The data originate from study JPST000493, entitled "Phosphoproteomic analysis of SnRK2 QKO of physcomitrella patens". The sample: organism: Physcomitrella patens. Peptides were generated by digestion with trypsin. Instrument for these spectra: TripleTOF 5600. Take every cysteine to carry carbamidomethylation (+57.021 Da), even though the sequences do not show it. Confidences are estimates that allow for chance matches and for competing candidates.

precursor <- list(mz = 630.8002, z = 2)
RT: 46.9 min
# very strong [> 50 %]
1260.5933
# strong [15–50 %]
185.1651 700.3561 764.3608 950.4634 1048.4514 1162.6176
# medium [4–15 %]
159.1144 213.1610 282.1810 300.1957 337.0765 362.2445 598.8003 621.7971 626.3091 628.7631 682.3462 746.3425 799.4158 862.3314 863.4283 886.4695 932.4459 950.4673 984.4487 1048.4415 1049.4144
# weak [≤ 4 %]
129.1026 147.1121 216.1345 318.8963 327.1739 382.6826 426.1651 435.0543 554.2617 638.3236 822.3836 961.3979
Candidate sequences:
* LVSVGS[+79.9663]M[+15.9949]ESKK	0.98
Molecular formula: C49H90N13O21PS
Calculated monoisotopic mass: 1259.5833 Da
Precursor error: +2.1 ppm
Cleavages seen: 6 of 10
Measured neutral mass: 1259.586 Da
What each peak is: 129.10 = y1-18; 147.11 = y1; 185.17 = a2; 213.16 = b2; 282.18 = b3-18; 300.20 = b3; 362.24 = y3; 382.68 = y7-98^2+; 598.80 = prec-64^2+; 621.80 = prec-18^2+; 638.32 = y5; 764.36 = y7-98; 862.33 = y7; 863.43 = y8-98; 950.46 = y9-98; 961.40 = y8; 984.45 = y9-64; 1048.44 = y9; 1260.59 = prec